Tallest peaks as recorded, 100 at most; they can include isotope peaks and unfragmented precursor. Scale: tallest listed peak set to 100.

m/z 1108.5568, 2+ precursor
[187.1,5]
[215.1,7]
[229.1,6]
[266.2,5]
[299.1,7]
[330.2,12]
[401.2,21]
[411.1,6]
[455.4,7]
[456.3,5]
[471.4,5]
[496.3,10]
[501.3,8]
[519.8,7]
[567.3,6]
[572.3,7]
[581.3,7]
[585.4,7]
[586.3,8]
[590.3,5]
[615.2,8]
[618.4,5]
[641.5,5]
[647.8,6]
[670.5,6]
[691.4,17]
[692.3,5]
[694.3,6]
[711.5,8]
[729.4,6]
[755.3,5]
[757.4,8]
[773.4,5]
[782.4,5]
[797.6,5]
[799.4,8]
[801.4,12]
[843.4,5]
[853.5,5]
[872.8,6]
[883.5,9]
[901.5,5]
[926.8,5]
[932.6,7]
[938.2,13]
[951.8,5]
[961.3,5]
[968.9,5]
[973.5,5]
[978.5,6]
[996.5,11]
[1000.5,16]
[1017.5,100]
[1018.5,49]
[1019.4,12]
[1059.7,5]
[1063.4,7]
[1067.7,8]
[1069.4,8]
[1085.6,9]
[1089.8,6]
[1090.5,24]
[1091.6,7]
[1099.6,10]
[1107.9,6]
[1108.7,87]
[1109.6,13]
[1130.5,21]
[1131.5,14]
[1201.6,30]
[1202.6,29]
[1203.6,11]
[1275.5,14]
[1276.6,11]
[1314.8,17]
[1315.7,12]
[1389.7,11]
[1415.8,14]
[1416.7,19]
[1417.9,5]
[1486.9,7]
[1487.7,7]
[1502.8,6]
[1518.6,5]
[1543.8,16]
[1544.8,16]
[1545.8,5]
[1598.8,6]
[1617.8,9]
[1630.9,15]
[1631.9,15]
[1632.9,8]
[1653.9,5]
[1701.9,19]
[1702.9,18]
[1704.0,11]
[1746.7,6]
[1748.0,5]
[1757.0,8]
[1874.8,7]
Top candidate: TLDAIASGATIAIPN[Deamidated]DTTNEAR, 90%
Formula: C92H154N26O37; Mass error: +1.0 ppm; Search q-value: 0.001; Precursor neutral mass: 2215.099 Da
Fragment ions:
y11	1202.6
b4	401.2
y13	1416.7
y6	691.4
y15	1544.8
y9-H2O	1000.5
y16	1631.9
y10	1131.5
y12	1315.7
b3	330.2
b11-H2O	996.5
y11 13C	1203.6
b5-H2O	496.3
precursor-H2O++	1099.6
b10-H2O	883.5
b12	1085.6
y16 13C	1632.9
b8-H2O	711.5
b12-H2O	1067.7
b6	585.4
y5-H2O	572.3
b2	215.1
b8	729.4
b6-H2O	567.3
b9-H2O	782.4
y4-H2O	471.4
b10	901.5
y15 13C	1545.8
a2	187.1
y6 13C	692.3
y5	590.3

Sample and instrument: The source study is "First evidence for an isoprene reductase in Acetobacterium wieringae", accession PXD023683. Conditions of this sample: organism: enrichment culture (Acetobacterium wieringae and Comamonas sp.); material: cells; medium: H2/bicarbonate minimal medium; treatment: no isoprene; time: 10 days. The digestion used trypsin. Setup: Orbitrap Fusion Lumos, HCD. Fragment m/z values are accurate only to about 0.5.